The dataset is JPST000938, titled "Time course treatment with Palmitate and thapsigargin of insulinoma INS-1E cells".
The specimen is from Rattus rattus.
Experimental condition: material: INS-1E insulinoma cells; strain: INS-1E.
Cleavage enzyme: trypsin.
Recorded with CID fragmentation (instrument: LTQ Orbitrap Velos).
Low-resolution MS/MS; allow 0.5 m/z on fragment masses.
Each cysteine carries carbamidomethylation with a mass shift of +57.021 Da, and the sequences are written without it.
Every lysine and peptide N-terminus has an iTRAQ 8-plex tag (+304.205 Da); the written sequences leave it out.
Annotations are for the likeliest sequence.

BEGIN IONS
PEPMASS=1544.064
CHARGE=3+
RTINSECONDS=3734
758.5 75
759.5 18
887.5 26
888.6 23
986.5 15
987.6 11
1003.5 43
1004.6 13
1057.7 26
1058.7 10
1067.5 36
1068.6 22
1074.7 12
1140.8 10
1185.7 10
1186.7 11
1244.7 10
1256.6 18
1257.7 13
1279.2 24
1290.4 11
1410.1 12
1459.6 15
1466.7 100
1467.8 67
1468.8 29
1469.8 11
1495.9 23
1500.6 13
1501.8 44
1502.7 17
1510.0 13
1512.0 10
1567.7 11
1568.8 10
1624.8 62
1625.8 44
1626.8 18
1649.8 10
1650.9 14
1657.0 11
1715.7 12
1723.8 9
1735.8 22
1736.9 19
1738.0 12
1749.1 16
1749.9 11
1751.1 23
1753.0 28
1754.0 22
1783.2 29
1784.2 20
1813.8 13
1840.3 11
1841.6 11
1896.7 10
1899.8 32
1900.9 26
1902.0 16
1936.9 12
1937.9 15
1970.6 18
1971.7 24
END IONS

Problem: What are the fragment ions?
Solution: 758.5 [y7]; 887.5 [y8 +E]; 986.5 [y9 +V]; 1057.7 [y10 +A]; 1185.7 [y11 +Q]; 1256.6 [y12 +A]; 1466.7 [y14 +PL]; 1567.7 [y15 +T]; 1624.8 [y16 +G]; 1753.0 [y17 +Q]; 1899.8 [y18 +F]; 1140.8 [y22^2]; 1410.1 [y26^2]; 1459.6 [y27^2 +V]; 1840.3 [y34^2]; 1067.5 [b6]; 1500.6 [b10]; 1244.7 [b18^2]; 1723.8 [b28^2]; 1936.9 [b32^2]; 1735.8 [y17-NH3]; 759.5 [y7 13C]; 987.6 [y9 13C]; 1058.7 [y10 13C]; 1068.6 [b6 13C]; 1257.7 [y12 13C]; 1467.8 [y14 13C]; 1568.8 [y15 13C]; 1625.8 [y16 13C]; 1736.9 [y17-NH3 13C]; 1754.0 [y17 13C]; 1900.9 [y18 13C]

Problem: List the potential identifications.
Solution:
* EM(ox)QENDASM(ox)QNVVFDYLHATAFQGTPLAQAVEGPSENVR [firm]

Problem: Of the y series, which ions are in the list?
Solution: y7, y8, y9, y10, y11, y12, y14, y15, y16, y17, y18, y22, y26, y27 and y34.